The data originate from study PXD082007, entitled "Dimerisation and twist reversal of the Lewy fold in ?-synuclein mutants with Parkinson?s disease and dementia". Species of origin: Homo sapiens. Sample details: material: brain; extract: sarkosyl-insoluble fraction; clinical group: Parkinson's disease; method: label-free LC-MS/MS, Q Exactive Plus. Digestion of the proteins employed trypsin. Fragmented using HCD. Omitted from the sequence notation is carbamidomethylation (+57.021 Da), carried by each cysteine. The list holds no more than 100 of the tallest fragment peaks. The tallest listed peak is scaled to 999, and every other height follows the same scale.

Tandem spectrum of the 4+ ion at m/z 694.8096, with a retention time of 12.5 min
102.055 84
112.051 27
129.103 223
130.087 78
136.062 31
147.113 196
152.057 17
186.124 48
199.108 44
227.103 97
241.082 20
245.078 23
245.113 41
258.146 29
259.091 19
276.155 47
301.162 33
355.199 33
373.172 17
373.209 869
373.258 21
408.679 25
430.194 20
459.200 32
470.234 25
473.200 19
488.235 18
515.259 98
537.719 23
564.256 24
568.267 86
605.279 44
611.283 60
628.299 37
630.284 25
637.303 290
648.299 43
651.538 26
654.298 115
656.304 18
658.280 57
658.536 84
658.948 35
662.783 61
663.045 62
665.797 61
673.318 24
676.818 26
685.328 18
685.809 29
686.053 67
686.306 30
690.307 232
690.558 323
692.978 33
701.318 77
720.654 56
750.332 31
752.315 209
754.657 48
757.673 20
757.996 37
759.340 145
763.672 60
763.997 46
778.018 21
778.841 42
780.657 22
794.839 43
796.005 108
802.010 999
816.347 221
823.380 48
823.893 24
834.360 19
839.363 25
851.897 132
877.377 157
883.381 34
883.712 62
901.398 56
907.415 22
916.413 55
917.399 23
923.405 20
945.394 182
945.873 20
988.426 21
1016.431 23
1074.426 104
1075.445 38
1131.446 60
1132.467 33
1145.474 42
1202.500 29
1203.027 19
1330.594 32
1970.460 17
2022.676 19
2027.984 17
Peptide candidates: {"SSEVQDPDSEGQNRMPTDQCSPALK": "60%"}
Neutral mass: 2775.209 Da
Fragment annotation:
- y1+, 147.113
- y14++, 823.380
- y15++, 851.897
- y15+++, 568.267
- y16++, 916.413
- y16+++, 611.283
- b9+, 945.394
- b10+, 1074.426
- b11+, 1131.446
- y1-H2O+, 129.103
- y1-NH3+, 130.087
- y8-NH3+, 901.398
- y16-H2O++, 907.415
- precursor-H2O++++, 690.307
- precursor-NH3++++, 690.558
- immonium E, 102.055